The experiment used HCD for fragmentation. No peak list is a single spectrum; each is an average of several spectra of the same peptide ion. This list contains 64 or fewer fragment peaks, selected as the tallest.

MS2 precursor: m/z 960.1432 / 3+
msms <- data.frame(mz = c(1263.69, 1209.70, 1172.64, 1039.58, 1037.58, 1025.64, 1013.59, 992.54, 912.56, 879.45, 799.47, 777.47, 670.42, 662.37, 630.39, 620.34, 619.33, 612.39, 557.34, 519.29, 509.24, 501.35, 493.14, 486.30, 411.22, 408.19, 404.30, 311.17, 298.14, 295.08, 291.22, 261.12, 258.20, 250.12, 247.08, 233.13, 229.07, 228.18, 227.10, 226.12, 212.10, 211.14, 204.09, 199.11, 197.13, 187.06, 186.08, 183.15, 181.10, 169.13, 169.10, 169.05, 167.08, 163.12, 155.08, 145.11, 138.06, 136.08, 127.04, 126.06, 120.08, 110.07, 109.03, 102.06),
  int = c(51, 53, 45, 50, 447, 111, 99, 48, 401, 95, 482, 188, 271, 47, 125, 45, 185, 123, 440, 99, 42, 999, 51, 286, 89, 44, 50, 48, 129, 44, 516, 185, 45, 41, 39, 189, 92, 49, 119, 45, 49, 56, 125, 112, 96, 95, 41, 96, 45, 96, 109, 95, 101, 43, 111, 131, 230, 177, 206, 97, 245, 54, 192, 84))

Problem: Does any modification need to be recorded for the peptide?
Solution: Yes. What should be reported: an iTRAQ 4-plex tag on the N-terminus, oxidation on M9, oxidation on M10, phosphorylation on S12 and an iTRAQ 4-plex tag on K21.

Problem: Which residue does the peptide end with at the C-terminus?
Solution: K, lysine.

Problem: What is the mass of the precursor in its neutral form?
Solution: 2877.408 Da, i.e. (m/z − 1.00728) × 3.

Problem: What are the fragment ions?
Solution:
102.06 imm. E
120.08 imm. F
136.08 imm. Y
145.11 tag ion
183.15 int. PL-CO
199.11 int. PE-CO
211.14 int. PL
227.10 int. PE
233.13 int. LM[+15.9949]-CO
258.20 b1
261.12 int. LM[+15.9949]
291.22 y1
295.08 int. M[+15.9949]M[+15.9949]
404.30 y2
408.19 int. PYF
486.30 b3
501.35 y3
519.29 y7++
557.34 b4
612.39 y4-H2O
630.39 y4
670.42 b5
777.47 y5
799.47 b6
912.56 b7
1025.64 b8
1037.58 y7

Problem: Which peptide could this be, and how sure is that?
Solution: [+144.1021]-LLDAIELLM[+15.9949]M[+15.9949]ES[+79.9663]PEPYFEPLK[+144.1021]
Probability: 0.99

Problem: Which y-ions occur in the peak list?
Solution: y1, y2, y3, y4, y5 and y7.

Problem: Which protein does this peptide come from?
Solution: GTPase IMAP family member 8 (Gimap8, Q75N62), residues 223 to 243.